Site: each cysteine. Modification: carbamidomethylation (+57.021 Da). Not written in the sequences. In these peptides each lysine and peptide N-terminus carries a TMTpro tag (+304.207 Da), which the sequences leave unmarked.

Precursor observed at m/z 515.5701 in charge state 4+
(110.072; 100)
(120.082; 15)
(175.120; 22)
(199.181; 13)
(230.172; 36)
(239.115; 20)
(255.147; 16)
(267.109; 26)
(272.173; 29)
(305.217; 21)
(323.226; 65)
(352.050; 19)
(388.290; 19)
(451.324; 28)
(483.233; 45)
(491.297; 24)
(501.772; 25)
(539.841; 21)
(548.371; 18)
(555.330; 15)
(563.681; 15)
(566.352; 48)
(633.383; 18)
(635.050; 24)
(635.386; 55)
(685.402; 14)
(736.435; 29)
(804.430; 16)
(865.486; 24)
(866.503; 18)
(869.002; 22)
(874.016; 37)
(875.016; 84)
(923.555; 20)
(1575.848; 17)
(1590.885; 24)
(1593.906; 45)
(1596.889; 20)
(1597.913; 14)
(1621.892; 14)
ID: EKDQFKVPR
Probability correct: 0.90
PTMs: only the fixed ones | Formula: C75[13C]21H158N18[15N]6O24 | Theoretical neutral mass: 2058.2407 Da | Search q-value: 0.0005 | Observed mass: 2058.251 Da | Order not fixed by the main ion series: E1-D3, F5-K6
Annotation: imm. F at 120.082; y1 at 175.120; y2-17 at 255.147; y2 at 272.173; intact tag at 305.217; b3^2+ at 491.297; y6^2+ at 539.841; b4^2+ at 555.330; b6^3+ at 563.681

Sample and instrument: The specimen is from Mus musculus. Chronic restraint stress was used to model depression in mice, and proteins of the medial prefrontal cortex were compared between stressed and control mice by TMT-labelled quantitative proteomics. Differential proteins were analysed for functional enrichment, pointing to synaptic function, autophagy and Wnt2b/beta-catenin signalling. Conditions of this sample: material: medial prefrontal cortex. Proteins were proteolysed with trypsin. MS/MS acquired on Orbitrap Fusion Lumos.